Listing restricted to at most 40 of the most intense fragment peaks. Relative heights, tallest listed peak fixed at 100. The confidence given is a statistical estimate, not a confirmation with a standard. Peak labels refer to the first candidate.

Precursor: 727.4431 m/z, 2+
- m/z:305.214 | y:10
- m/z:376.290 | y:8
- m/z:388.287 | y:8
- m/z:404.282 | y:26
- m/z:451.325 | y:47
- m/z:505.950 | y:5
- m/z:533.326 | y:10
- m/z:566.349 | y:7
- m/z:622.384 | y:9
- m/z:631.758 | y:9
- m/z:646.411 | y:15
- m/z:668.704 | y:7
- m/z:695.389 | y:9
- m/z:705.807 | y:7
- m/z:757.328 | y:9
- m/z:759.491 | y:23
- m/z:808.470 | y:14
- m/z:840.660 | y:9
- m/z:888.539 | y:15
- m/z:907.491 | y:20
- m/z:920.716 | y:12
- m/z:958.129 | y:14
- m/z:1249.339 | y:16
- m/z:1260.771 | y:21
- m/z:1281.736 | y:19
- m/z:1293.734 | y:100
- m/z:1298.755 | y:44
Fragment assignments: 451.325 y_1 +K(+304.21); 566.349 y_2 +D; 695.389 y_3 +E; 808.470 y_4 +I; 404.282 b_1 +(+304.21)-V; 533.326 b_2 +E; 646.411 b_3 +L; 759.491 b_4 +I; 888.539 b_5 +E; 376.290 a_1; 305.214 cleaved tag
Best hit: (+304.21)-VELIEDK(+304.21) (prob. 0.99)
Molecular formula: C53[13C]14H114N10[15N]4O20 | Calculated mass: 1452.8685 Da | Backbone bonds with an ion: 6 of 6 | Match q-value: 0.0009 | Observed mass: 1452.872 Da

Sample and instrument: Sample species: Homo sapiens. Conditions of this sample: run type: fraction series; extract: whole proteome (no phospho-enrichment); tmt channels: vehicle (DMSO) or ALK inhibitor (AL1), monoculture or coculture with fibroblasts, 4 replicates each; fraction: 12. The proteins were cleaved with trypsin. Run on Q Exactive.